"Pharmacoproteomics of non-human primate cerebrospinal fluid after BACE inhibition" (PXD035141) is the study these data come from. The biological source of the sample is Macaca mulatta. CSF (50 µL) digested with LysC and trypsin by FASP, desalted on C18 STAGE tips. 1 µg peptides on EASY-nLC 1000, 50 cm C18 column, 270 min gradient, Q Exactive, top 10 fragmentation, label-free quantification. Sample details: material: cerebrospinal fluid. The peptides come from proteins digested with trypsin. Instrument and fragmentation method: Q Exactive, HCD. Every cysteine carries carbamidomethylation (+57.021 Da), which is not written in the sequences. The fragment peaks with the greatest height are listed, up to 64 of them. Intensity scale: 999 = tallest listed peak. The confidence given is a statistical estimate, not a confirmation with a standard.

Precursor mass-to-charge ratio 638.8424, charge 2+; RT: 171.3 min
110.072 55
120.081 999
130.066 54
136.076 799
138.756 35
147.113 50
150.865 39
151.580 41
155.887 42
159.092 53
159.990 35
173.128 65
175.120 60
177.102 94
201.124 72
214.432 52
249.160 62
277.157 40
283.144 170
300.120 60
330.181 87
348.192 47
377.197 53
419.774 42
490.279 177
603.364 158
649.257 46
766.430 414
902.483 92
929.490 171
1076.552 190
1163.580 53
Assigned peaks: imm(F) 120.081, imm(Y) 136.076, a2 173.128, y1 175.120, b2 201.124, b3-H2O 330.181, b3 348.192, y3 377.197, y4 490.279, y5 603.364, y6 766.430, y7 929.490, y8 1076.552, y9 1163.580
Best hit: LSFYYLIMAR [99%]
Elemental formula: C62H93N13O14S
Monoisotopic mass: 1275.6686 Da
Precursor error: +1.3 ppm
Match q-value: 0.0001
Order taken from the database: M8-A9